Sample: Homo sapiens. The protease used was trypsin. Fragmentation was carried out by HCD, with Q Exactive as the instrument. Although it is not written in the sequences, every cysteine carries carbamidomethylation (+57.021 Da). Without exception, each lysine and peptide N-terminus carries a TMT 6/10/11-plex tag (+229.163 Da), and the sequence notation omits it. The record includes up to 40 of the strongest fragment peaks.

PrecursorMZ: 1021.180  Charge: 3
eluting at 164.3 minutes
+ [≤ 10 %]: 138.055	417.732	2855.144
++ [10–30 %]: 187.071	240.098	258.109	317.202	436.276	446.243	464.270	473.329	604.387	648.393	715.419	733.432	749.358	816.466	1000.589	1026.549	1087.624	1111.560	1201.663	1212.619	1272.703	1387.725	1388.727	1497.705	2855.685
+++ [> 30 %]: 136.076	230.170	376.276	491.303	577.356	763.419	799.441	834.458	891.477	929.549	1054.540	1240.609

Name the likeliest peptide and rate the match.
SFLADAGYGEQELDANSALM[Oxidation]ELDK (good)

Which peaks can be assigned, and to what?
136.08: imm Y
187.07: internal-AD
230.17: whole tag
240.10: internal-EQ-H2O
258.11: internal-EQ
317.20: b1
376.28: y1
436.28: a2
464.27: b2
491.30: y2
577.36: b3
604.39: y3
648.39: b4
715.42: y4-H2O
733.43: y4
763.42: b5
816.47: y5-CH4SO
834.46: b6
891.48: b7
929.55: y6-CH4SO
1000.59: y7-CH4SO
1026.55: a8
1054.54: b8
1087.62: y8-CH4SO
1111.56: b9
1201.66: y9-CH4SO
1240.61: b10
1272.70: y10-CH4SO
1387.73: y11-CH4SO
1388.73: y11-CH4SO isotope
1497.71: b12

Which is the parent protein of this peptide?
Integrator complex subunit 7 (INTS7, Q9NVH2), residues 8 to 31.

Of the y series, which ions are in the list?
y1, y2, y3 and y4.

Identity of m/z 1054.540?
It is b8 at m/z 1054.540: the first 8 residues (SFLADAGY), charge 1+.

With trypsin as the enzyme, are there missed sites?
Zero.